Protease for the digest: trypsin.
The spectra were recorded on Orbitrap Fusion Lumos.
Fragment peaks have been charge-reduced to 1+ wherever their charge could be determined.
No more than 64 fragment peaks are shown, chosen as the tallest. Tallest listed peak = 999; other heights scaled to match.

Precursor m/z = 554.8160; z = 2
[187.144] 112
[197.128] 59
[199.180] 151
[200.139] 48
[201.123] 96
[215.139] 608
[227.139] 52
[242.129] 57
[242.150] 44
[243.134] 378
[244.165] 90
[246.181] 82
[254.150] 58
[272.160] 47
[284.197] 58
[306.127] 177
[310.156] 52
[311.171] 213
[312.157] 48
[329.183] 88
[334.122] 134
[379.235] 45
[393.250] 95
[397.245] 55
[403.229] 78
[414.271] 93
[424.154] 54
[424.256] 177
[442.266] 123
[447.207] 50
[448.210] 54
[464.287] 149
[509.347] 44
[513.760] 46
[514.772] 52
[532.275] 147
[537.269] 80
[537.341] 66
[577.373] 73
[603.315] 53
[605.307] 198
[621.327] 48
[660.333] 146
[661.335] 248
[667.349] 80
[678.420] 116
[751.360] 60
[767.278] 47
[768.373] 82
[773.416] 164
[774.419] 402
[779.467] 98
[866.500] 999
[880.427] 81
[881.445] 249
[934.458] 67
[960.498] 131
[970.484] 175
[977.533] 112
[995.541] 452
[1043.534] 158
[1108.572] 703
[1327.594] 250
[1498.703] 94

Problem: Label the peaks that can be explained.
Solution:
ion	m/z
y2 +VK	246.18
y3 +F	393.25
y4 +A	464.29
y5 +I	577.37
y6 +T	678.42
y7 +T	779.47
y8 +S	866.50
y9 +E	995.54
b2 +IE	243.13
y9-H2O	977.53
b3-H2O	312.16
a2	215.14

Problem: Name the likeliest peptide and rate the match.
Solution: IESTTIAFVK (99%)

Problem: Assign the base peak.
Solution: m/z: 866.500 | Ion: y8 | Description: the last 8 residues (STTIAFVK), charge 1+

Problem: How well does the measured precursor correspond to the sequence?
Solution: The deviation from the calculated m/z of 554.8161 is -0.1 ppm.

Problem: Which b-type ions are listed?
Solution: b2.

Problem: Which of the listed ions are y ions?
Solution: y2, y3, y4, y5, y6, y7, y8 and y9.